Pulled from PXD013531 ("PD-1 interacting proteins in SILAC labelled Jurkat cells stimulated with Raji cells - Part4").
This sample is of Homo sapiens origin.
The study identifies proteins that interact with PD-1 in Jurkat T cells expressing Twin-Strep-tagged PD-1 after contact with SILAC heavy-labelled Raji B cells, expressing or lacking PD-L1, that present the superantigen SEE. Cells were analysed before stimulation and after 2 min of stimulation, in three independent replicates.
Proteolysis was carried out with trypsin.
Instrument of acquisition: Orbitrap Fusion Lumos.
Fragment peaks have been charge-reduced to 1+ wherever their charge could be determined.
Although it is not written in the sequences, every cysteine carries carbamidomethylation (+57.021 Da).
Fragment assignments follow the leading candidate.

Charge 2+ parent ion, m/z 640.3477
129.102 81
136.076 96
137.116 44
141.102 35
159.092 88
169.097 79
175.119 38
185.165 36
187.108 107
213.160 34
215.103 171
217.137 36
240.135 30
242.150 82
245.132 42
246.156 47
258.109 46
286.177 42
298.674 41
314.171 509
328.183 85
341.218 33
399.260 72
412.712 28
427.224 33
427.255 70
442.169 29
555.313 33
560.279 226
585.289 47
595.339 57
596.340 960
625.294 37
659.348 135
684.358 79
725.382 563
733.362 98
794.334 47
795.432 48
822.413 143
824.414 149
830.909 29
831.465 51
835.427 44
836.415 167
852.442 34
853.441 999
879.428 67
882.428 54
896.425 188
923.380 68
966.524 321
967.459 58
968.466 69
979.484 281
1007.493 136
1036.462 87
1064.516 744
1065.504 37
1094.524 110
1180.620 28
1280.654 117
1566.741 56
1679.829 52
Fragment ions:
mz,ion
853.441,y8
596.340,y6
725.382,y7
314.171,b3
966.524,y9
215.103,b2
836.415,y8-NH3
187.108,a2
242.150,y2
684.358,b6
399.260,a4
427.255,b4
258.109,int(QE)
835.427,y8-H2O
286.177,a3
298.674,y6(2+)
185.165,int(VI-CO)
213.160,int(VI)
427.224,y8(2+)
341.218,int(VIQ)
555.313,b5
1180.620,y11
Match: VDVIQEPGLSGR[+10.0083]
Conf.: near certain
Modifications: a heavy SILAC label on R12; Calculated monoisotopic mass: 1278.6807 Da; Precursor error: +0.1 ppm; Share of listed intensity explained: 53%; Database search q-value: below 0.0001; Protein: Thioredoxin-related transmembrane protein 4 (TMX4, Q9H1E5); Species: Homo sapiens; Neutral mass: 1278.681 Da; Order not fixed by the main ion series: P7-S10, G11-R12